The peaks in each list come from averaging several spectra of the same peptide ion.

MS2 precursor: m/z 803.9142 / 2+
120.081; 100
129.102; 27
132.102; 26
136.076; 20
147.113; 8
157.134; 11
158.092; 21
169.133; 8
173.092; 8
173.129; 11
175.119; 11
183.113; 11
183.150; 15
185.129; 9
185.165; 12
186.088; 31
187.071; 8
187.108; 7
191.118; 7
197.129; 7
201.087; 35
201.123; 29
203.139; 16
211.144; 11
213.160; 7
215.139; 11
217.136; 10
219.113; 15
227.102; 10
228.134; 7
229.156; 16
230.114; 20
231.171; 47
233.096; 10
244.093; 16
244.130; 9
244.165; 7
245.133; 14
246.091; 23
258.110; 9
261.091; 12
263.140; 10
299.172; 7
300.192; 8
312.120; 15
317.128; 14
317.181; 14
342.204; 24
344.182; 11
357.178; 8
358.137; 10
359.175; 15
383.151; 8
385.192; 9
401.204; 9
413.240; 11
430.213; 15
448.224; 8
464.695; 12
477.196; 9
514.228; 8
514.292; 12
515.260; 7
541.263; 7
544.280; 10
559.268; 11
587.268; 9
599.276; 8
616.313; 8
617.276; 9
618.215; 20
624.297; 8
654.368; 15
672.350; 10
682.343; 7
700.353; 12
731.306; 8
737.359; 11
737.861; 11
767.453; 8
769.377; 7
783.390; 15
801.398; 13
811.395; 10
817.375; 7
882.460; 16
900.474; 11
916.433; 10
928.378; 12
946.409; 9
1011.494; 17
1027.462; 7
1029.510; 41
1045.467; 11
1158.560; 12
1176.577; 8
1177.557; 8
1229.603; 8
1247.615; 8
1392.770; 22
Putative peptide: LDIATGETVEFAEVL 99%
Molecular formula: C72H115N15O26 | Calculated mass: 1605.8138 Da | Matched intensity: 35% | Bond coverage: 11 of 14 | From protein: Large ribosomal subunit protein bL21 (rplU, P0AG48) | Species: Escherichia coli | Residues the ladder does not order: L1-I3, G6-E7
Ion assignments:
120.081 → immonium F
132.102 → y1
201.123 → a2
213.160 → y2-H2O
230.114 → int(ATG)
231.171 → y2
342.204 → b3
401.204 → int(DIAT)
413.240 → b4
477.196 → int(EFAE)
514.292 → b5
672.350 → a7
682.343 → b7-H2O
700.353 → b7
783.390 → b8-H2O
801.398 → b8
882.460 → b9-H2O
900.474 → b9
1011.494 → b10-H2O
1029.510 → b10
1158.560 → b11-H2O
1176.577 → b11
1229.603 → b12-H2O
1247.615 → b12

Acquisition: Source organism: Escherichia coli. Precursors were fragmented using HCD.